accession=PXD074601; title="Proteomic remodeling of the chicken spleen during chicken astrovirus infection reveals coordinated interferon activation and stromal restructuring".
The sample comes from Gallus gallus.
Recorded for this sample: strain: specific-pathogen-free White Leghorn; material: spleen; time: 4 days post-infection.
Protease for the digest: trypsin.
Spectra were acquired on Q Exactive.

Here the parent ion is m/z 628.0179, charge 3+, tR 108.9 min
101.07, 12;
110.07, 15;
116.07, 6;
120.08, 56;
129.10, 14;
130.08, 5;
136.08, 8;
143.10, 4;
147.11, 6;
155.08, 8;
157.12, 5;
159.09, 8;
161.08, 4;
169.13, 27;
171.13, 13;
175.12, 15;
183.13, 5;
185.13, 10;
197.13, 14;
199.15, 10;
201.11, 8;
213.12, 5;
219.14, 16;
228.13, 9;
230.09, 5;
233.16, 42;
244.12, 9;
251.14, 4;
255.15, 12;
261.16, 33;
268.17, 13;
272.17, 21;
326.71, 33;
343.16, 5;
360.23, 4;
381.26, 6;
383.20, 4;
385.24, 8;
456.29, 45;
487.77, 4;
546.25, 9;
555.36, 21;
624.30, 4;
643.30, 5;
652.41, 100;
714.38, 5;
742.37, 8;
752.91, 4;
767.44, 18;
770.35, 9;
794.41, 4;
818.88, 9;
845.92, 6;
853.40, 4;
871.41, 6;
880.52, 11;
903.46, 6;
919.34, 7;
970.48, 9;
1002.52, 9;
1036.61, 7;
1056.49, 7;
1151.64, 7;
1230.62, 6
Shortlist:
  LFVQDKDGVLDPVAIPR [99%]
Molecular formula: C86H140N22O25 | Theoretical neutral mass: 1881.0360 Da | Precursor mass error: -2.2 ppm | Matched intensity: 60% | Bonds covered: 11 of 16 | Order not fixed by the main ion series: L1-F2, Q4-K6, A14-P16
Peak identities: y1+ at 175.12 | y4+ at 456.29 | y5+ at 555.36 | y6+ at 652.41 | y6++ at 326.71 | y7+ at 767.44 | y8+ at 880.52 | y10+ at 1036.61 | y11+ at 1151.64 | b2+ at 261.16 | b3+ at 360.23 | b8+ at 903.46 | b9+ at 1002.52 | b11+ at 1230.62 | y2-NH3+ at 255.15 | y14-H2O++ at 752.91 | b6-NH3+ at 714.38 | a2+ at 233.16 | AI internal at 185.13 | PV internal at 197.13 | PVA internal at 268.17 | VQD internal at 343.16 | Imm-Q at 101.07 | Imm-F at 120.08